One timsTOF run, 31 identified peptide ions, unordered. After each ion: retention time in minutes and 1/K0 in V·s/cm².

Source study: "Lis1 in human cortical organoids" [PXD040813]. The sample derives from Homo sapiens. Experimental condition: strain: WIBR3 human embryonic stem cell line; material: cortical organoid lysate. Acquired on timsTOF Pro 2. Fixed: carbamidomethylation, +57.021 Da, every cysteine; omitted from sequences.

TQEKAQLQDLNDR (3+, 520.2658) RT 15.7 min; 1/K0 = 0.777
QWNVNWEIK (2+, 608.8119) RT 53.8 min; 1/K0 = 0.901
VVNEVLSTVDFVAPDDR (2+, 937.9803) RT 66.2 min; 1/K0 = 1.074
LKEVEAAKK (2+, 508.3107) RT 3.0 min; 1/K0 = 0.823
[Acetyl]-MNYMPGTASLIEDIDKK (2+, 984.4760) RT 76.8 min; 1/K0 = 1.107
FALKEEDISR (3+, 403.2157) RT 28.3 min; 1/K0 = 0.720
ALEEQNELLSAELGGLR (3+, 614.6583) RT 64.9 min; 1/K0 = 0.865
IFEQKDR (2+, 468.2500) RT 4.6 min; 1/K0 = 0.787
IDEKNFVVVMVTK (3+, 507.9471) RT 53.9 min; 1/K0 = 0.766
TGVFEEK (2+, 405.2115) RT 12.6 min; 1/K0 = 0.737
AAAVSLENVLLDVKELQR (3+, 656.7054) RT 75.4 min; 1/K0 = 0.865
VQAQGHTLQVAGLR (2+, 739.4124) RT 27.3 min; 1/K0 = 1.013
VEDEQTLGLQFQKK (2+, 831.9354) RT 34.4 min; 1/K0 = 1.042
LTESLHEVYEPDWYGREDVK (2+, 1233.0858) RT 50.0 min; 1/K0 = 1.260
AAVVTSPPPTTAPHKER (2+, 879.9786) RT 13.0 min; 1/K0 = 1.082
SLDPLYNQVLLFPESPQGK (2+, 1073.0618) RT 77.6 min; 1/K0 = 1.162
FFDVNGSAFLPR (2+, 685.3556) RT 69.8 min; 1/K0 = 0.925
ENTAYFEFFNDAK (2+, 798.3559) RT 62.4 min; 1/K0 = 0.991
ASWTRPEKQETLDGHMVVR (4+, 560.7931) RT 35.1 min; 1/K0 = 0.817
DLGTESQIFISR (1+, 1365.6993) RT 54.0 min; 1/K0 = 1.542
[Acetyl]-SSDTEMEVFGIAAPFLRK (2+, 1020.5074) RT 88.6 min; 1/K0 = 1.156
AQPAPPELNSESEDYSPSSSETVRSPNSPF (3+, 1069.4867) RT 54.7 min; 1/K0 = 1.002
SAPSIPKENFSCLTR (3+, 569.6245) RT 41.4 min; 1/K0 = 0.801
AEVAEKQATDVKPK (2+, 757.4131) RT 7.7 min; 1/K0 = 1.014
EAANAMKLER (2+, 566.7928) RT 11.6 min; 1/K0 = 0.876
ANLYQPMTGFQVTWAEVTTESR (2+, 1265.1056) RT 79.7 min; 1/K0 = 1.253
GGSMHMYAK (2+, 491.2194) RT 6.3 min; 1/K0 = 0.829
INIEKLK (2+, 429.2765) RT 25.3 min; 1/K0 = 0.755
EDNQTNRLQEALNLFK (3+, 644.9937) RT 63.9 min; 1/K0 = 0.818
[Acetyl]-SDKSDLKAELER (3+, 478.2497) RT 24.8 min; 1/K0 = 0.776
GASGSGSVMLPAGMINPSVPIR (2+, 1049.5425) RT 67.0 min; 1/K0 = 1.148